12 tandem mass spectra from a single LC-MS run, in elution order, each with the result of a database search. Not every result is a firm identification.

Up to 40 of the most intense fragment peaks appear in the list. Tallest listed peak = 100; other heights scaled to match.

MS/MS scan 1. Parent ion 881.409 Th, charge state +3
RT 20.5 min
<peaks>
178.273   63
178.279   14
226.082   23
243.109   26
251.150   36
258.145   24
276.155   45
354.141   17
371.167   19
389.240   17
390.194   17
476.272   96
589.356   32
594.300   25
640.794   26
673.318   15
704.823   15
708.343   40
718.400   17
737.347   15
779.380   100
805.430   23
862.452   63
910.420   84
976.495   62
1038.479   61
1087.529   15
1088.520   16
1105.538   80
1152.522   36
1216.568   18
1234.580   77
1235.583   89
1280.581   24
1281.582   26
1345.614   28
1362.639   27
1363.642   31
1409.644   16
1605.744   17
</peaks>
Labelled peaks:
- 276.155: y2
- 389.240: y3
- 476.272: y4
- 589.356: y5
- 718.400: y6
- 805.430: y7
- 862.452: y8
- 976.495: y9
- 1105.538: y10
- 1234.580: y11
- 1362.639: y12
- 251.150: b2
- 594.300: b6
- 708.343: b7
- 779.380: b8
- 390.194: b8(2+)
- 910.420: b9
- 1038.479: b10
- 1152.522: b11
- 1280.581: b12
- 640.794: b12(2+)
- 704.823: b13(2+)
- 258.145: y2-H2O
- 1087.529: y10-H2O
- 1088.520: y10-NH3
- 1216.568: y11-H2O
- 1345.614: y12-NH3
- 243.109: QN internal
- 371.167: QNQ internal
- 1235.583: y11+i
- 1281.582: b12+i
- 1363.642: y12+i
Top candidate: IHTGNANAMQNQQEENGSEISIEK
Conf.: 0.99
Runners-up: none
Calculated mass: 2641.2038 Da

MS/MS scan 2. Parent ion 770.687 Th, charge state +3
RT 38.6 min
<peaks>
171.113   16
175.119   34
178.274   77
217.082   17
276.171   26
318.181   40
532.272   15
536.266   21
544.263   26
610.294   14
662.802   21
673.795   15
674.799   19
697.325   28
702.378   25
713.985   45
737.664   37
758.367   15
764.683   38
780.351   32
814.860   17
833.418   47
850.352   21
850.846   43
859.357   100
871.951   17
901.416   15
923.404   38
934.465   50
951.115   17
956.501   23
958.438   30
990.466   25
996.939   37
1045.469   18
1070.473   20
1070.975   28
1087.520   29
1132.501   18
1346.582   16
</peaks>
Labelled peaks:
- 175.119: y1
- 532.272: y4
- 702.378: y6
- 833.418: y7
- 934.465: y8
- 1087.520: y9
- 544.263: y9(2+)
- 859.357: y14(2+)
- 923.404: y15(2+)
- 996.939: y16(2+)
- 1070.473: y17(2+)
- 713.985: y17(3+)
- 737.664: y18(3+)
- 171.113: b2
- 318.181: b3
- 850.352: y14-H2O(2+)
- 850.846: y14-NH3(2+)
- 764.683: parent-H2O(3+)
- 276.171: FK internal
- 1070.975: y17(2+)+i
Top candidate: VAFFKC(+57.02)NVC(+57.02)D(-18.01)H(+15.99)TMAVEIDR
Conf.: 0.40
Runners-up: none

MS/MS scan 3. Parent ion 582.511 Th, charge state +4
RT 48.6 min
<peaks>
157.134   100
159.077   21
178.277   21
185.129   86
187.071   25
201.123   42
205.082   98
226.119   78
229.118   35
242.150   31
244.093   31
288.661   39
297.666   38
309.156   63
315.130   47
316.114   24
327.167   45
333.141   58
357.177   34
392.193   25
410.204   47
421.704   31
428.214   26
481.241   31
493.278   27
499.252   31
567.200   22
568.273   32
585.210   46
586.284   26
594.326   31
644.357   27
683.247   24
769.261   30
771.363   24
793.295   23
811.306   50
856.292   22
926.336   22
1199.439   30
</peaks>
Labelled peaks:
- 205.082: y2
- 333.141: y3
- 585.210: y5
- 185.129: b2
- 187.071: y2-H2O
- 315.130: y3-H2O
- 316.114: y3-NH3
- 428.214: y4-H2O
- 567.200: y5-H2O
- 493.278: b5-H2O
- 594.326: b6-H2O
- 157.134: a2
- 309.156: PQT-H2O internal
- 327.167: PQT internal
- 357.177: LQD internal
- 499.252: PQTTA internal
- 586.284: PQTTAS internal
Top candidate: LAPQTTASANASAQDSDIDLQDA, carrying an aluminium ion in place of three protons (+23.958 Da) at an undetermined site
Conf.: 0.40
Runners-up: none

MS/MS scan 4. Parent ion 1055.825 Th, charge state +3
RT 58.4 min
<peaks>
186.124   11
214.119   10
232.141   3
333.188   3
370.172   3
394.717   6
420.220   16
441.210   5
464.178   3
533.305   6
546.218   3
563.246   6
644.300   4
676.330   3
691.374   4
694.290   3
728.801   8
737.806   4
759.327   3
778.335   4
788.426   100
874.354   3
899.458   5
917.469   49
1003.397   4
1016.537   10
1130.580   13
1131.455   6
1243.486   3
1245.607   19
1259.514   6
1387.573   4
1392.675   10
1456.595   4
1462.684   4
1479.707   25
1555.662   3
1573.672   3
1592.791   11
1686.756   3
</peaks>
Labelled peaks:
- 232.141: y2
- 333.188: y3
- 420.220: y4
- 533.305: y5
- 691.374: y7
- 788.426: y8
- 394.717: y8(2+)
- 917.469: y9
- 1016.537: y10
- 1130.580: y11
- 1245.607: y12
- 1392.675: y13
- 1479.707: y14
- 1592.791: y15
- 214.119: b2
- 644.300: b7
- 759.327: b8
- 874.354: b9
- 1003.397: b10
- 1131.455: b11
- 1259.514: b12
- 1387.573: b13
- 1573.672: b15
- 1686.756: b16
- 899.458: y9-H2O
- 1462.684: y14-NH3
- 370.172: b4-H2O
- 441.210: b5-H2O
- 1456.595: b14-H2O
- 1555.662: b15-H2O
- 186.124: a2
- 464.178: SFDN internal
Top candidate: NVSSAGQDDEQQQSVISFDNVEPGTISTGR
Conf.: 0.99
Runners-up: none
Calculated mass: 3164.4494 Da

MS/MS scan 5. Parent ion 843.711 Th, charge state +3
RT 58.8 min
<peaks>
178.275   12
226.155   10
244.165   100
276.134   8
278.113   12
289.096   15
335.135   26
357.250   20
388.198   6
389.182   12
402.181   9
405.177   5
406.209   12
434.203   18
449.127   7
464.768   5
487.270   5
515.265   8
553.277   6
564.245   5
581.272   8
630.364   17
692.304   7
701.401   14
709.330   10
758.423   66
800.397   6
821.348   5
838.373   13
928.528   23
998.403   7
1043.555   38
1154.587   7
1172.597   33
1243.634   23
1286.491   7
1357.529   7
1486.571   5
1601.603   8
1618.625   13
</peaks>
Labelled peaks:
- 244.165: y2
- 357.250: y3
- 630.364: y5
- 701.401: y6
- 758.423: y7
- 928.528: y8
- 464.768: y8(2+)
- 1043.555: y9
- 1172.597: y10
- 1243.634: y11
- 278.113: b2
- 335.135: b3
- 434.203: b4
- 581.272: b5
- 709.330: b6
- 838.373: b7
- 998.403: b8
- 1286.491: b10
- 1357.529: b11
- 1486.571: b12
- 1601.603: b13
- 226.155: y2-H2O
- 1154.587: y10-H2O
- 564.245: b5-NH3
- 692.304: b6-NH3
- 821.348: b7-NH3
- 406.209: a4
- 553.277: a5
- 276.134: FQ internal
- 289.096: C(+57.02)Q internal
- 402.181: GAC(+57.02)L internal
- 405.177: FQE internal
- 449.127: C(+57.02)C(+57.02)Q internal
Top candidate: YNGVFQEC(+57.02)C(+57.02)QAEDK(+42.01)GAC(+57.02)LLPK
Conf.: 0.90
Runners-up: none
Calculated mass: 2528.1134 Da

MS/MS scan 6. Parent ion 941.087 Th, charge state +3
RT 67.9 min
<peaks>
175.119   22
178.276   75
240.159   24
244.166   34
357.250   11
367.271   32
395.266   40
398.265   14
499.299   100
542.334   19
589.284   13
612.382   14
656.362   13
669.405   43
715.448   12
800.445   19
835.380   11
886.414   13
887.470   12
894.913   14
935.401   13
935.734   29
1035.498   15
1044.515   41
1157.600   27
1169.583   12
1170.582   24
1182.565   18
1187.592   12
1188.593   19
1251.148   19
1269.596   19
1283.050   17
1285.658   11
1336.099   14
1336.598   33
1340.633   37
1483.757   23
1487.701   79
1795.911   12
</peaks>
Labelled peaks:
- 175.119: y1
- 499.299: y4
- 612.382: y5
- 669.405: y6
- 800.445: y7
- 1044.515: y9
- 1157.600: y10
- 1285.658: y11
Top candidate: AYIDDEDEEQEGAAQLDEMGLPVQR
Conf.: 0.90
Runners-up: none
Calculated mass: 2820.2396 Da

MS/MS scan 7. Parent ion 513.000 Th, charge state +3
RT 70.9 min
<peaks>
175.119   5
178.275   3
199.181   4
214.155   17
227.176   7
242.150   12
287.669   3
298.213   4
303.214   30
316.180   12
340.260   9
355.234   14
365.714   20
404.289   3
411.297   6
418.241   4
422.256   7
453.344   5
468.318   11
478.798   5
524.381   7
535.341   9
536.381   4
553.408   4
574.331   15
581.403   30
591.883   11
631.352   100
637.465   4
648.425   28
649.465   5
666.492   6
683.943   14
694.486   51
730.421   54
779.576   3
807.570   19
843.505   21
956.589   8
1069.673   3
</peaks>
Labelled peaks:
- 175.119: y1
- 303.214: y2
- 418.241: y3
- 574.331: y5
- 287.669: y5(2+)
- 631.352: y6
- 316.180: y6(2+)
- 730.421: y7
- 365.714: y7(2+)
- 843.505: y8
- 422.256: y8(2+)
- 956.589: y9
- 478.798: y9(2+)
- 1069.673: y10
- 535.341: y10(2+)
- 591.883: y11(2+)
- 648.425: y12(2+)
- 683.943: y13(2+)
- 242.150: b2
- 355.234: b3
- 468.318: b4
- 581.403: b5
- 694.486: b6
- 807.570: b7
- 404.289: b7(2+)
- 214.155: a2
- 553.408: a5
- 666.492: a6
- 779.576: a7
- 199.181: LL-CO internal
- 227.176: LL internal
- 298.213: ALL internal
- 340.260: LLL internal
- 411.297: ALLL internal
- 453.344: LLLL internal
Top candidate: K(+42.01)ALLLLLVGGVDKR
Conf.: 0.55
Runners-up: (+42.01)-KALLLLLVGGVDKR (0.35)
The site of the modification is ambiguous.

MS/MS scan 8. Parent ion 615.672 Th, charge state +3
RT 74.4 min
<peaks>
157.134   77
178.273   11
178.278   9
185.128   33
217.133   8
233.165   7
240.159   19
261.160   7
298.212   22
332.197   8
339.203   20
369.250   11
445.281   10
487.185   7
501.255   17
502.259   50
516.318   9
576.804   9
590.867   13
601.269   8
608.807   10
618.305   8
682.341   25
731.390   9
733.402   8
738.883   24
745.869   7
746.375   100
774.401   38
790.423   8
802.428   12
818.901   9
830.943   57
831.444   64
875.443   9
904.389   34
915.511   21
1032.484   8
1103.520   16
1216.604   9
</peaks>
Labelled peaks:
- 904.389: y7
- 1032.484: y8
- 1103.520: y9
- 1216.604: y10
- 608.807: y10(2+)
- 682.341: y11(2+)
- 738.883: y12(2+)
- 774.401: y13(2+)
- 830.943: y14(2+)
- 185.128: b2
- 298.212: b3
- 369.250: b4
- 576.804: y10-CH4SO(2+)
- 157.134: a2
- 233.165: LF-CO internal
- 261.160: LF internal
- 332.197: ALF internal
- 445.281: LALF internal
- 831.444: y14(2+)+i
Top candidate: AILALFLAKC(+57.02)PE(-18.01)EM(+15.99)LK
Conf.: 0.45
Runners-up: AILALFLAKC(+57.02)PEE(-18.01)M(+15.99)LK (0.45)
The site of the modification is ambiguous.

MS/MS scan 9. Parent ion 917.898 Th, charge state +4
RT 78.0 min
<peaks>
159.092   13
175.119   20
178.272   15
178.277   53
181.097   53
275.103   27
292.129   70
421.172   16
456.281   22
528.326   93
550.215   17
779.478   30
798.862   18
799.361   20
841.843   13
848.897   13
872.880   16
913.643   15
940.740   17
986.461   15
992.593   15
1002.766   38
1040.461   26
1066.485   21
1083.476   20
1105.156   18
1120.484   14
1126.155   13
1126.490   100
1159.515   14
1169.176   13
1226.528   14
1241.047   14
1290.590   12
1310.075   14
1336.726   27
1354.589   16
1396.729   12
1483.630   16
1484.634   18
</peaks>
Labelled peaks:
- 175.119: y1
- 528.326: y4
- 1226.528: y9
- 1354.589: y10
- 1483.630: y11
- 798.862: y12(2+)
- 1126.155: y25(3+)
- 292.129: b2
- 421.172: b3
- 550.215: b4
- 1290.590: y10-CH4SO
- 275.103: b2-NH3
- 159.092: imm(W)
- 799.361: y12(2+)+i
- 1126.490: y25(3+)+i
- 1484.634: y11+i
Top candidate: YQEEIWSDHYWC(+57.02)FQVLEQC(+57.02)FEM(+15.99)DPQKR with an M+1 precursor
Conf.: 0.75
Runners-up: YQEEIWSDHYWC(+57.02)FQ(+0.98)VLEQC(+57.02)FEM(+15.99)DPQKR (0.15)
The 1 Da shift has two readings: isotope or deamidation.

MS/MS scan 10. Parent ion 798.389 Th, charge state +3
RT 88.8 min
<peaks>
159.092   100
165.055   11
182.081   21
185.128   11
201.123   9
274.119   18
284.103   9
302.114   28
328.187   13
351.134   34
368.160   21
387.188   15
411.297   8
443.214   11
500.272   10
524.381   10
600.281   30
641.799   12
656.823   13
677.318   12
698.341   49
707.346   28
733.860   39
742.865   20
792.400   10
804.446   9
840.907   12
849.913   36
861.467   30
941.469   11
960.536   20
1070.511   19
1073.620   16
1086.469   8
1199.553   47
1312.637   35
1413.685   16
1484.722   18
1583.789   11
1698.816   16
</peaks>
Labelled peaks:
- 182.081: y1
- 368.160: y2
- 185.128: b2
- 941.469: b9
- 1070.511: b10
- 1199.553: b11
- 600.281: b11(2+)
- 1312.637: b12
- 656.823: b12(2+)
- 1413.685: b13
- 707.346: b13(2+)
- 1484.722: b14
- 742.865: b14(2+)
- 1583.789: b15
- 792.400: b15(2+)
- 1698.816: b16
- 849.913: b16(2+)
- 698.341: b13-H2O(2+)
- 733.860: b14-H2O(2+)
- 840.907: b16-H2O(2+)
- 274.119: DW-CO internal
- 302.114: DW internal
- 328.187: VDI internal
- 387.188: TAVD internal
- 443.214: AEEL internal
- 159.092: imm(W)
Top candidate: IAEVDREGAEELTAVDIVDWY
Conf.: 0.99
Runners-up: none
Calculated mass: 2392.1434 Da

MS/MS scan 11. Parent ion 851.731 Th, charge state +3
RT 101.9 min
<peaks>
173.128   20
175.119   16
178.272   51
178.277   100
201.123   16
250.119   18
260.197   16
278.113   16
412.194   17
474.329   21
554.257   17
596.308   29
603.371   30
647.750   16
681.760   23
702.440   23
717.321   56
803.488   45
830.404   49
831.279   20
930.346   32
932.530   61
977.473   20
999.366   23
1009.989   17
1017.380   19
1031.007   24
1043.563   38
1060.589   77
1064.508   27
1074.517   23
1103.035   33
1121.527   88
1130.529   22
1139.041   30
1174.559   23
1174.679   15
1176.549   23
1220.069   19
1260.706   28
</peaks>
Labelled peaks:
- 260.197: y2
- 474.329: y4
- 603.371: y5
- 702.440: y6
- 803.488: y7
- 932.530: y8
- 1060.589: y9
- 1260.706: y11
- 201.123: b2
- 831.279: b8
- 930.346: b9
- 1017.380: b10
- 1043.563: y9-NH3
- 999.366: b10-H2O
- 173.128: a2
- 830.404: parent-CH4SO(3+)
Top candidate: ISM(+15.99)GSGEEVSFESLQETVETLLK + an aluminium ion in place of three protons (+23.958 Da) (site open)
Conf.: 0.90
Runners-up: none

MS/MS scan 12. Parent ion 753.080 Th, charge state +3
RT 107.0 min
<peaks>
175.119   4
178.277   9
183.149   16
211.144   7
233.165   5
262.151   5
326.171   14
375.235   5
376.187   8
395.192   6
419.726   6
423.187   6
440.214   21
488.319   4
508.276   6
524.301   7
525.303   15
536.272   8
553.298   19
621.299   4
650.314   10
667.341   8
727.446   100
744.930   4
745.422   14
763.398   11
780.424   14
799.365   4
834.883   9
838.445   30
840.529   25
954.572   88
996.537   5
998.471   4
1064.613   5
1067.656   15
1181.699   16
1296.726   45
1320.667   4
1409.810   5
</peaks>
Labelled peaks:
- 838.445: y6
- 419.726: y6(2+)
- 1064.613: y8
- 524.301: y8-NH3(2+)
Top candidate: EASLVGFINYVLIPYFNKK(+42.01)
Conf.: 0.30
Runners-up: none

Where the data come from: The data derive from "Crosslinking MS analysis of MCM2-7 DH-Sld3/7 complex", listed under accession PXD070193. Taxon: Saccharomyces cerevisiae. Crosslinking mass spectrometry was used to check the 3D organisation of the phosphorylated MCM2-7 double hexamer bound to Sld3-Sld7, especially the flexible Sld3/7 regions, in support of cryo-EM models. A single BS3-crosslinked preparation was digested and fractionated by size exclusion chromatography, and each fraction was analysed by LC-MS/MS, with some fractions injected twice. The sample: run type: fraction series; material: purified MCM2-7 double hexamer-Sld3/Sld7 protein complex; treatment: BS3 crosslinking; dose: 5 mM BS3; extract: tryptic peptides, size exclusion enriched crosslinked peptides; fraction: SEC fraction 8. Proteolytic enzyme: trypsin. The spectra were recorded on Orbitrap Fusion Lumos.